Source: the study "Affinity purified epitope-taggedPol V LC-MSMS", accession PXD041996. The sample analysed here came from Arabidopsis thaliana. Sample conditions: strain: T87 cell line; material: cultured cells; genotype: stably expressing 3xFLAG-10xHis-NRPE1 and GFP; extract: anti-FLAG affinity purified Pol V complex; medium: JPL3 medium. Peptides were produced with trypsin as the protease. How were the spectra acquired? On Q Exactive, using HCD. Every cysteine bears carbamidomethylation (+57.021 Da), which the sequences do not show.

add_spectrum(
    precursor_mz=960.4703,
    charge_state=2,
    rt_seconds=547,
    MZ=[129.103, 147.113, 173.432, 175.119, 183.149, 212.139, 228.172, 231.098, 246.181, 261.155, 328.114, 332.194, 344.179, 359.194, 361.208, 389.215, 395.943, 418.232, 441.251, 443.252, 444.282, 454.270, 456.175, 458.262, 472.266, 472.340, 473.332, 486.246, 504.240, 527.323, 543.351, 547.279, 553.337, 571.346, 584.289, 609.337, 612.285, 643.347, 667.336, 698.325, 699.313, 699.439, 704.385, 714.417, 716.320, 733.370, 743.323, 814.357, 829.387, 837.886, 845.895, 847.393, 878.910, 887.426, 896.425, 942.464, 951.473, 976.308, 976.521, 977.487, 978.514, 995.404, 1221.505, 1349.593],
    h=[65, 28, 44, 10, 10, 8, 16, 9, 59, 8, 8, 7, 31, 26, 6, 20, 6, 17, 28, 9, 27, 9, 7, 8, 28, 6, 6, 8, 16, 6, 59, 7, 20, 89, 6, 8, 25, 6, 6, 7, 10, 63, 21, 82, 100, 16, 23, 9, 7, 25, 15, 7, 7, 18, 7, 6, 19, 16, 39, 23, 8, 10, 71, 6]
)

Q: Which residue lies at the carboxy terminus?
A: Lysine, i.e. K.

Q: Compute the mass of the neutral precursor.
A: A neutral mass of 1918.926 Da follows from (m/z − 1.00728) × 2.

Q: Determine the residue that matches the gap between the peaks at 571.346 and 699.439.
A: The spacing comes out at 128.093. That corresponds to lysine (K), residue mass 128.095.

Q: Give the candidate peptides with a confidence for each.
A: KTEIVKPESCSNEGDVK 0.90

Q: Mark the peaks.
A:
716.320 → y13-NH3^2
571.346 → b5
1221.505 → y11
129.103 → y1-H2O
699.439 → b6
246.181 → y2
543.351 → a5
344.179 → y3-NH3
147.113 → y1
359.194 → b3
837.886 → b15^2
553.337 → b5-H2O
951.473 → precursor-H2O^2
887.426 → b16^2
418.232 → y4
228.172 → y2-H2O
845.895 → y15^2
995.404 → y9
454.270 → b4-H2O
443.252 → TEIV internal
231.098 → TE internal
212.139 → b2-H2O
896.425 → y16^2
547.279 → y5
878.910 → b16-NH3^2
361.208 → y3
1349.593 → y12

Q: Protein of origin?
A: Ankyrin-like protein (T18B16.120, O49673), residues 188 to 204 (shared; other genes: 4).

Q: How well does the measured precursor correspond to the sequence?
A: The calculated m/z is 960.4726, so the error is -2.4 ppm.

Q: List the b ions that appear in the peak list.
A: b3, b5, b6, b15 and b16.